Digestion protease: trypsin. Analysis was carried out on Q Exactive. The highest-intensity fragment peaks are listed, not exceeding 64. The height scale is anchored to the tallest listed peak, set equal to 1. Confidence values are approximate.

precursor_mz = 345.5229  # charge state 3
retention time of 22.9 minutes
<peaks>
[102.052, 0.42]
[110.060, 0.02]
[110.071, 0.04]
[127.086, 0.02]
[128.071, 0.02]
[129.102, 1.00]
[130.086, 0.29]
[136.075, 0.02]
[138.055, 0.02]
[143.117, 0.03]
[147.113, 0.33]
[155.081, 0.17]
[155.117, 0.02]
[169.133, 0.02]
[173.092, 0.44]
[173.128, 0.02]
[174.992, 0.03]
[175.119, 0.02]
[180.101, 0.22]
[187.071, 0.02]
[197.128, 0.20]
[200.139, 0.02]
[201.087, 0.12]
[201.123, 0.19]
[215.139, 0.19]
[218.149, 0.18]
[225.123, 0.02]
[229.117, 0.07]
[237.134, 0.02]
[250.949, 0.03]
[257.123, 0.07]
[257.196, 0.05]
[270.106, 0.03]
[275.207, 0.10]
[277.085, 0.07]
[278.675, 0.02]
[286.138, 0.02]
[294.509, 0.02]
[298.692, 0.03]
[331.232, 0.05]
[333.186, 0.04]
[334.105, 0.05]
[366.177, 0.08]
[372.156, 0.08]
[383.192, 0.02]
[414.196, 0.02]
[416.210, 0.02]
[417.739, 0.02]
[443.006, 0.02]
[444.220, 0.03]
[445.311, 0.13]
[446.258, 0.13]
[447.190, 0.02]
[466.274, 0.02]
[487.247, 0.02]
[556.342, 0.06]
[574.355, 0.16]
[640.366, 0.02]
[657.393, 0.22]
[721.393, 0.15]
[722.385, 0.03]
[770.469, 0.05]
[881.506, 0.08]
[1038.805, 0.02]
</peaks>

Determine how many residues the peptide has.
It has 9 residues.

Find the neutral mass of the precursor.
Computed: 1033.547 Da. Method: (m/z − 1.00728) × 3.

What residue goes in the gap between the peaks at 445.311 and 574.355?
A difference of 129.044 is observed; it matches glutamate (E), residue mass 129.043.

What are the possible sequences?
AEIM[+15.9949]EGLKK (confident, 99%)

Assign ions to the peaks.
ion	m/z
y1-H2O	129.102
y1-NH3	130.086
y1	147.113
a2	173.092
b2	201.087
y2-H2O	257.196
y2	275.207
y5-H2O^2+	278.675
M[+15.9949]EG internal	334.105
y7^2+	417.739
y4	445.311
IM[+15.9949]EG internal	447.190
y5-H2O	556.342
y5	574.355
y6-CH4SO	657.393
y6	721.393
Further peaks fit a co-eluting peptide: TKGEAVDLAK (3+, m/z 344.53): y2 218.149, y3 331.232, b4 416.210, y4 446.258, b5 487.247